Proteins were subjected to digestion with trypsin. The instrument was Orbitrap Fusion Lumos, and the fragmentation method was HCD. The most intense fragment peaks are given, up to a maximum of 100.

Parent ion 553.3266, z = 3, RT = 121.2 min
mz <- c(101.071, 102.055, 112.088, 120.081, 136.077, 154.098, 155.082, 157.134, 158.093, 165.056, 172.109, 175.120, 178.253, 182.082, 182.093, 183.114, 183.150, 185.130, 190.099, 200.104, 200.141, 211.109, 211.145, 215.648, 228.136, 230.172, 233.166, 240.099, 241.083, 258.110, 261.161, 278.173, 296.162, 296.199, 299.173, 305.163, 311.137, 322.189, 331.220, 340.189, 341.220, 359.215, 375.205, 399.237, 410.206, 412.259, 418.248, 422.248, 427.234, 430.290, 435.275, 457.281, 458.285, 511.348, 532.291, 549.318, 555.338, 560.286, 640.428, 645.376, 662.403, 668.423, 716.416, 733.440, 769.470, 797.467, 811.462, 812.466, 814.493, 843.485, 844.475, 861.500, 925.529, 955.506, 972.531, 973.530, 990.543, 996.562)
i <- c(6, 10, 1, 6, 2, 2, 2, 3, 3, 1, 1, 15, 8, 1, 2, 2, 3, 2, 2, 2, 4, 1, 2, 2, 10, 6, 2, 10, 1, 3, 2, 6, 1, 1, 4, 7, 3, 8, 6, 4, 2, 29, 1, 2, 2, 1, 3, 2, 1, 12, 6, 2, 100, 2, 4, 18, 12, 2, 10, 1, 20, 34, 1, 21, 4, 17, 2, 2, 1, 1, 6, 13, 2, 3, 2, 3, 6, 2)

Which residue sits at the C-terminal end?
Arginine (R).

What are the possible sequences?
(tmt)-EVPLEQALNLFR, probability 0.99

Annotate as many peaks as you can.
imm. Q (101.071); imm. E (102.055); imm. R-NH3 (112.088); imm. F (120.081); AL-CO internal (157.134); y1-NH3 (158.093); QA-CO internal (172.109); y1 (175.120); PL-CO internal (183.150); AL internal (185.130); QA internal (200.104); LN-CO internal (200.141); PL internal (211.145); LN internal (228.136); whole tag (230.172); LF-CO internal (233.166); EQ-H2O internal (240.099); EQ internal (258.110); LF internal (261.161); ALN internal (299.173); y2-NH3 (305.163); y2 (322.189); a1 (331.220); PLE internal (340.189); LNL internal (341.220); b1 (359.215); NLF internal (375.205); ALNL internal (412.259); y3-NH3 (418.248); QALN internal (427.234); a2 (430.290); y3 (435.275); b2 (458.285); y4-NH3 (532.291); y4 (549.318); b3 (555.338); a4 (640.428); y5-NH3 (645.376); y5 (662.403); b4 (668.423); y6-NH3 (716.416); y6 (733.440); a5 (769.470); b5 (797.467); y7-NH3 (844.475); y7 (861.500); b6 (925.529); y8-H2O (972.531); y8 (990.543); b7 (996.562)

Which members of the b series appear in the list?
b1, b2, b3, b4, b5, b6 and b7.